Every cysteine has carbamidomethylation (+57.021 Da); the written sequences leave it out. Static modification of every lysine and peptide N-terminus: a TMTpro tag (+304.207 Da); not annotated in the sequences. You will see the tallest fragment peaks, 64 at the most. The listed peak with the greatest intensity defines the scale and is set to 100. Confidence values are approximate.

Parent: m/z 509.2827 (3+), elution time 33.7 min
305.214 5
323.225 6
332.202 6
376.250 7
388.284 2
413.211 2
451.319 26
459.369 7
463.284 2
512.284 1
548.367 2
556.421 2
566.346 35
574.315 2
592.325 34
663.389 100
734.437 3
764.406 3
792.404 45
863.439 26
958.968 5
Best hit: ASEAEAPDK
Confidence: 99%
Other possibilities: nothing close
Modified residues: only the fixed ones
Formula: C53[13C]14H110N12[15N]4O23
Calculated monoisotopic mass: 1524.8281 Da
Error: -1.2 ppm
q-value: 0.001
Taxon: Homo sapiens
Residues the ladder does not order: A4-E5
Assignments: tag ion at 305.214; y_3++ at 332.202; b_1 at 376.250; y_1 at 451.319; b_2 at 463.284; y_2 at 566.346; b_3-H2O at 574.315; b_3 at 592.325; y_4 at 734.437; a_5 at 764.406; b_5 at 792.404; b_6 at 863.439

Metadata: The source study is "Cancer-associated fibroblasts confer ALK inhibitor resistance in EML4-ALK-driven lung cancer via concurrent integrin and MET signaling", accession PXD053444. Origin (species): Homo sapiens. Conditions of this sample: run type: fraction series; extract: whole proteome (no phospho-enrichment); tmt channels: vehicle (DMSO) or ALK inhibitor (AL1), monoculture or coculture with fibroblasts, 4 replicates each; fraction: 05. Digested with trypsin. Recorded on Q Exactive.